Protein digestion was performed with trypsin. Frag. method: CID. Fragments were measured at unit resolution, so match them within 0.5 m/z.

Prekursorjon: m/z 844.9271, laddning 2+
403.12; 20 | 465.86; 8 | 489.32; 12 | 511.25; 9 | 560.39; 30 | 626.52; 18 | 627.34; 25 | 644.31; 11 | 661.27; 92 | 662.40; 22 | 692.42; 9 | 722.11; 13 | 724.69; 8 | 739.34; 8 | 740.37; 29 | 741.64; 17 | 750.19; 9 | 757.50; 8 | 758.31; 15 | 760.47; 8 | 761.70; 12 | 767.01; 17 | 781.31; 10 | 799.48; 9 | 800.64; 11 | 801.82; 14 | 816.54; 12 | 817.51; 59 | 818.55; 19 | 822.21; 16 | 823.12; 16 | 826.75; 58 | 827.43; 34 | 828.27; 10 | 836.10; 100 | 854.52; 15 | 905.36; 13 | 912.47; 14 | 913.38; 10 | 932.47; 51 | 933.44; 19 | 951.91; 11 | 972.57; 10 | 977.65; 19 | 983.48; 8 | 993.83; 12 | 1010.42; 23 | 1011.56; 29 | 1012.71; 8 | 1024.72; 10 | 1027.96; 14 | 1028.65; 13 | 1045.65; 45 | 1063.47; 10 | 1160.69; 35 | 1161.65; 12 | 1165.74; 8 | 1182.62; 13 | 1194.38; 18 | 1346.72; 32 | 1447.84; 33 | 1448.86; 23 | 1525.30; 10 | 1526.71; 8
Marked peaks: 489.32 y4 | 511.25 b4-H2O | 560.39 y5 | 627.34 b5-NH3 | 644.31 b5 | 661.27 y6 | 662.40 y6+i | 724.69 y13²⁺ | 739.34 b6-H2O | 740.37 b6-NH3 | 757.50 b6 | 760.47 y7 | 799.48 y8-H2O | 817.51 y8 | 818.55 y8+i | 836.10 precursor-H2O²⁺ | 854.52 b7-H2O | 912.47 b8-NH3 | 913.38 b8-NH3+i | 932.47 y9 | 933.44 y9+i | 1011.56 b9-NH3 | 1012.71 b9-NH3+i | 1028.65 b9 | 1045.65 y10 | 1160.69 y11 | 1161.65 y11+i | 1182.62 b11-H2O | 1346.72 y12 | 1447.84 y13 | 1448.86 y13+i
Sequence: QITWDLDGVTADQVK (confidence 99%)
Calculated mass: 1687.8417 Da
Matched intensity: 62%
Bond coverage: 10 of 14
From protein: Triosephosphate isomerase (tpiA, A0A1M6EEZ5)
Observed mass: 1687.840 Da
Residues whose order the peaks leave open: Q1-I2, D12-K15